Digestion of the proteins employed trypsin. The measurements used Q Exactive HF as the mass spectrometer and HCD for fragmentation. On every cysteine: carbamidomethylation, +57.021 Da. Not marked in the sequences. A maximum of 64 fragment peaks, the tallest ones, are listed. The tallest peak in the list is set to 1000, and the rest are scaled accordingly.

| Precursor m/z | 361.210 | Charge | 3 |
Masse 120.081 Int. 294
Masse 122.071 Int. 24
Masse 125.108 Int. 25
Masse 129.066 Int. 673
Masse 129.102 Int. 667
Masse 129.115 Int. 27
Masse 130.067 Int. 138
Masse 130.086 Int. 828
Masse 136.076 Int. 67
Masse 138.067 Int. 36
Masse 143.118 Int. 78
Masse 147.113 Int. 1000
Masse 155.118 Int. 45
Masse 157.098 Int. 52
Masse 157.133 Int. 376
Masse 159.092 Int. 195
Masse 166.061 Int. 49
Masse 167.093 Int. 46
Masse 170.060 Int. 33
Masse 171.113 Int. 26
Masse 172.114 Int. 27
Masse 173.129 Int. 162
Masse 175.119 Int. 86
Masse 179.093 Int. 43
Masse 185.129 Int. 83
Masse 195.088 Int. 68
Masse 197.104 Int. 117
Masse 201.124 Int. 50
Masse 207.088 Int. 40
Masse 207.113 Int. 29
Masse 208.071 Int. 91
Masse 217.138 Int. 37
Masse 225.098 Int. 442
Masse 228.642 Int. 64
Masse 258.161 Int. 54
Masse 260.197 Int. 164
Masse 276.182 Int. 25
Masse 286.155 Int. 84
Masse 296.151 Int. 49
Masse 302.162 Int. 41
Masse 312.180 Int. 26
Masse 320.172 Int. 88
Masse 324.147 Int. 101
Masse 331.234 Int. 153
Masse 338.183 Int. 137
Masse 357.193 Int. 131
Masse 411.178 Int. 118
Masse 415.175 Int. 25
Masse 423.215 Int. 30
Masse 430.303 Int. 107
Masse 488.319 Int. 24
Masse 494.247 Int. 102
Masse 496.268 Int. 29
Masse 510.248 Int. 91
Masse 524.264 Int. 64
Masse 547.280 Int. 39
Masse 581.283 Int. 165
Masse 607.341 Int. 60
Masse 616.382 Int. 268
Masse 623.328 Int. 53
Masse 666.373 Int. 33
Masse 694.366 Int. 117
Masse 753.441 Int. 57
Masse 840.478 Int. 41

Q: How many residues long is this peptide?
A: 10 residues in total.

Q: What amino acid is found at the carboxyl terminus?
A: That is lysine (K).

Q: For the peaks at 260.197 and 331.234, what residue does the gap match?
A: The difference is 71.037, which corresponds to alanine (A), residue mass 71.037.

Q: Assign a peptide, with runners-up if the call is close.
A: GALSHWVAIK (0.99)

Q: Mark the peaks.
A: 147.113 -> y1 | 260.197 -> y2 | 331.234 -> y3 | 430.303 -> y4 | 616.382 -> y5 | 753.441 -> y6 | 840.478 -> y7 | 129.066 -> b2 | 129.102 -> y1-H2O | 130.086 -> y1-NH3 | 143.118 -> internal VA-CO | 157.133 -> internal AL-CO | 171.113 -> internal VA | 173.129 -> internal LS-CO | 185.129 -> internal AL | 197.104 -> internal SH-CO | 201.124 -> internal LS | 207.088 -> internal SH-H2O | 225.098 -> internal SH | 258.161 -> internal WV-CO | 286.155 -> internal WV | 296.151 -> internal HW-CO | 320.172 -> internal LSH-H2O | 324.147 -> internal HW | 338.183 -> internal LSH | 357.193 -> internal WVA | 411.178 -> internal SHW | 423.215 -> internal HWV | 510.248 -> internal SHWV | 524.264 -> internal LSHW | 159.092 -> Imm-W

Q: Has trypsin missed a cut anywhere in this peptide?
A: It has none.

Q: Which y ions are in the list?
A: y1, y2, y3, y4, y5, y6 and y7.

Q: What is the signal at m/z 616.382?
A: That's y5 at m/z 616.382, in other words the last 5 residues (WVAIK), charge 1+.

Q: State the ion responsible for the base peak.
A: It is y1 at m/z 147.113: the last residue (K), charge 1+.